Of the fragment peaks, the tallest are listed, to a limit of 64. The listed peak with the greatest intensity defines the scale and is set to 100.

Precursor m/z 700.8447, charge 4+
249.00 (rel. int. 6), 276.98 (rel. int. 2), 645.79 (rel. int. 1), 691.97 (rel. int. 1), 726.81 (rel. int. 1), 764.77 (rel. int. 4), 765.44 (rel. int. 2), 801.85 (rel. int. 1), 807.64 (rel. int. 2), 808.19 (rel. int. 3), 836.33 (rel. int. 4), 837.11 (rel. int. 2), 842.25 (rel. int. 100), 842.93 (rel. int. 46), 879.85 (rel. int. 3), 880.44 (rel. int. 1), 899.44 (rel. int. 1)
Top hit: YICENQDSISSKLKECCEKPLLEK
Conf.: very likely
Other candidates: none
PTMs: none; Elemental formula: C119H198N30O41S3; Calculated monoisotopic mass: 2799.3493 Da; Precursor error: +0.1 ppm; Intensity explained: 62%; Backbone bonds with an ion: 2 of 23; Protein: Albumin (ALB, P02768); Position in protein: 287-310; Species: Homo sapiens; Neutral mass: 2799.350 Da
Assignments: 764.77: y20(3+) | 842.25: y22(3+) | 276.98: b2 | 249.00: a2

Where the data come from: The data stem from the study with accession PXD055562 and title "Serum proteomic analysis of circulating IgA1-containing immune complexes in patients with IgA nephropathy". The sample was taken from Homo sapiens. Digestion protease: trypsin. Mass spectrometer: LTQ Orbitrap Velos. Fragment m/z values are accurate only to about 0.5.